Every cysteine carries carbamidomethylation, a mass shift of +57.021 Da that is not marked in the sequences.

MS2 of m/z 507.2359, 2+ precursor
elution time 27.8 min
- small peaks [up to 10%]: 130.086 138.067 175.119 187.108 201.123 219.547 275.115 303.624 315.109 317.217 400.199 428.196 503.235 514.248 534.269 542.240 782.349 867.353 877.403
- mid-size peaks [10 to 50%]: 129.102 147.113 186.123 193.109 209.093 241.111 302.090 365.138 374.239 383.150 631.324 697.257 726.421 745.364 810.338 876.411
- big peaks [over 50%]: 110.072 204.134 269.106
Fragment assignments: y1 +K 147.113; y2 +G 204.134; y3 +I 317.217; y4 +G 374.239; y5 +C 534.269; y6 +P 631.324; y7 +N 745.364; y8 +M 876.411; b2 +HM 269.106; b3 +N 383.150; b6 +PCG 697.257; b7 +I 810.338; b8 +G 867.353; y1-H2O 129.102; y1-NH3 130.086; y2-H2O 186.123; y2-NH3 187.108; b3-H2O 365.138; a2 241.111; PCGI internal 428.196; immonium H 110.072
Match: HMNPCGIGK
How sure: very strong, 99%
Could also be: none close
PTMs: only the fixed ones | Calculated mass: 1012.4583 Da | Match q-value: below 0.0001 | From protein: Bifunctional purine biosynthesis protein PurH (purH, A0A3Q8CX91) | Protein positions: 273-281 | Protein's organism: Liquorilactobacillus hordei | Neutral mass: 1012.457 Da

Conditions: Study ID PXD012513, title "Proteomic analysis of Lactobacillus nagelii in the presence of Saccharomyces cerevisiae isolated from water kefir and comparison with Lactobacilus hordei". The sample: organism: Liquorilactobacillus hordei; strain: TMW 1.1822; material: whole culture cells; treatment: none (single culture); time: 10 hour; medium: water kefir medium. Digestion: trypsin. Recorded with HCD fragmentation (instrument: Q Exactive HF).